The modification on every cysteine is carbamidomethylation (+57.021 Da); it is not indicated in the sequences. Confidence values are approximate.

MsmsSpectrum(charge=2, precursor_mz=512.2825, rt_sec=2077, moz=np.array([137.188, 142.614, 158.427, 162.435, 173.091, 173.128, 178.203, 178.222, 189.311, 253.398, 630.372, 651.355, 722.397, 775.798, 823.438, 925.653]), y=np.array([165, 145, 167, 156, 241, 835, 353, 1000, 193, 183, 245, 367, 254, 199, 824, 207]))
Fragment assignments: {"173.091": "internal TA", "173.128": "a2", "651.355": "y4", "722.397": "y5", "823.438": "y6"}
Peptide: SITAAK[+114.0429]YR
Probability correct: 90%
Mods: a diglycine remnant of ubiquitin on K6; Chemical formula: C44H74N14O14; Precursor error: -0.4 ppm; Intensity explained: 46%; Cleavages seen: 3 of 7; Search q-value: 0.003; Protein match: Ribosome biogenesis protein BRX1 homolog (BRIX1, Q8TDN6); Precursor neutral mass: 1022.550 Da

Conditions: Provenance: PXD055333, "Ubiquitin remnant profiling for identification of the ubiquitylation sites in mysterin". Sample organism: Homo sapiens. Protease: trypsin. MS/MS on Orbitrap Fusion Lumos, fragmentation by HCD.